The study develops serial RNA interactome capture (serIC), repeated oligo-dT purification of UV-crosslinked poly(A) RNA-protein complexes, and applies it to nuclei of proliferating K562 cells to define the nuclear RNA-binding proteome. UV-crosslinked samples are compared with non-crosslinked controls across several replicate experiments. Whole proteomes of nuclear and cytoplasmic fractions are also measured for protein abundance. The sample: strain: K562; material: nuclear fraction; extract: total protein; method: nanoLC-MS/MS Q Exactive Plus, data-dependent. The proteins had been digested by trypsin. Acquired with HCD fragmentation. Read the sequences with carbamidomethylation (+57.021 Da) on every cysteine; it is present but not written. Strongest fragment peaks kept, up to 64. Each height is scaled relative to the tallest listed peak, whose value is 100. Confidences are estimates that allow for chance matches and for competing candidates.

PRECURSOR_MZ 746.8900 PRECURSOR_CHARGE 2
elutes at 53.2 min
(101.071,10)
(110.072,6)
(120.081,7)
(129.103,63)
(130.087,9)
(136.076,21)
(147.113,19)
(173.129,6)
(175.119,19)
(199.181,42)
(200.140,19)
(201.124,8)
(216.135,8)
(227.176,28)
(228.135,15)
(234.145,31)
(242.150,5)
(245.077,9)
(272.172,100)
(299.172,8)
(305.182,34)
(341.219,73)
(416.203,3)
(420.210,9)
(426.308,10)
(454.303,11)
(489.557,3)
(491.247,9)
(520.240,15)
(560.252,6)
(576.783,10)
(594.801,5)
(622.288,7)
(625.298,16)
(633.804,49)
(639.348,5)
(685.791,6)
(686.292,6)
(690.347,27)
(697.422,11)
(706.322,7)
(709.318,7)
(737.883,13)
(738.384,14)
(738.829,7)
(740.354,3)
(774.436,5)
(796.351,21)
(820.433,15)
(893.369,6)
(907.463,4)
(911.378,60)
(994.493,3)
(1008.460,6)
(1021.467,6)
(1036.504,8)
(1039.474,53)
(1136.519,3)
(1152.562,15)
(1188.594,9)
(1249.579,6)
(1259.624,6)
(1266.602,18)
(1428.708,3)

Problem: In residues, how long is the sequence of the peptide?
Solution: 14 residues long.

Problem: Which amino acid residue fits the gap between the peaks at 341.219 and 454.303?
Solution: The observed gap, 113.084, agrees with the residue mass of leucine or isoleucine (L/I), 113.084.

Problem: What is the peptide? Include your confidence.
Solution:
  LLNLKDSSMADASK - almost certain

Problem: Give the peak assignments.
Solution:
129.103	y1-H2O
130.087	y1-NH3
147.113	y1
199.181	a2
200.140	internal LN-CO
216.135	y2-H2O
227.176	b2
228.135	internal LN
234.145	y2
305.182	y3
341.219	b3
420.210	y4
426.308	a4
454.303	b4
491.247	y5
520.240	y10++
576.783	y11++
594.801	b11++
622.288	y6
633.804	y12++
690.347	y13++
697.422	b6
709.318	y7
737.883	parent-H2O++
738.384	parent-H2O++ isotope
796.351	y8
893.369	y9-H2O
911.378	y9
1021.467	y10-H2O
1039.474	y10
1152.562	y11
1188.594	b11
1249.579	y12-NH3
1259.624	b12
1266.602	y12

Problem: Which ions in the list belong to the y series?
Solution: y1, y2, y3, y4, y5, y6, y7, y8, y9, y10, y11, y12 and y13.